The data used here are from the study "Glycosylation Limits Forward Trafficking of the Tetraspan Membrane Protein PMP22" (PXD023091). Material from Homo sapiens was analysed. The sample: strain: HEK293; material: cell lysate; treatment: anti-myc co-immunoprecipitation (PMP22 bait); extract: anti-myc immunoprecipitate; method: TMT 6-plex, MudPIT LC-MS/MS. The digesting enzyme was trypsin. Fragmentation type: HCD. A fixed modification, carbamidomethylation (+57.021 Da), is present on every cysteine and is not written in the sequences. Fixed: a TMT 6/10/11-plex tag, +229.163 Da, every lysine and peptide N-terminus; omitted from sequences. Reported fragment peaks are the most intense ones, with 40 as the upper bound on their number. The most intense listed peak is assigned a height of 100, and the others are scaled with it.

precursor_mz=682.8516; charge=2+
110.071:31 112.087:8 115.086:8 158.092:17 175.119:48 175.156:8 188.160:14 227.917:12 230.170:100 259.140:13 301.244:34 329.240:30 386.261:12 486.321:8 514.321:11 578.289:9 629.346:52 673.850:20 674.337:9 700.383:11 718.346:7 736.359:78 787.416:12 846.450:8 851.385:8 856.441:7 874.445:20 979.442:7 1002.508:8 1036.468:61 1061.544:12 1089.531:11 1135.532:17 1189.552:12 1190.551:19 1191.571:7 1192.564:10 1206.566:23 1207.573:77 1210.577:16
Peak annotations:
ion	m/z
y1 +R	175.12
y6	578.29
y8 +AS	736.36
y9 +D	851.39
y10 +Q	979.44
y11 +G	1036.47
b1 +V	329.24
b2 +G	386.26
b3 +Q	514.32
b4 +D	629.35
b5 +A	700.38
b6 +S	787.42
b7 +S	874.45
b9 +AG	1002.51
b10 +S	1089.53
y1-NH3	158.09
y2-NH3	259.14
y8-H2O	718.35
b7-H2O	856.44
a1	301.24
a3	486.32
a7	846.45
a10	1061.54
precursor-H2O(2+)	673.85
precursor-NH3(2+)	674.34
Imm-R-NH3	112.09
intact tag	230.17
Interpretation: VGQDASSAGSTR
Assignment confidence: 0.99
Modifications: only the fixed ones
Formula: C51[13C]4H94N17[15N]O22
Monoisotopic mass: 1363.6895 Da
Share of listed intensity explained: 71%
Backbone bonds with an ion: 10 of 11
Organism: Homo sapiens
Neutral mass: 1363.689 Da
Order not shown by the fragments: A8-G9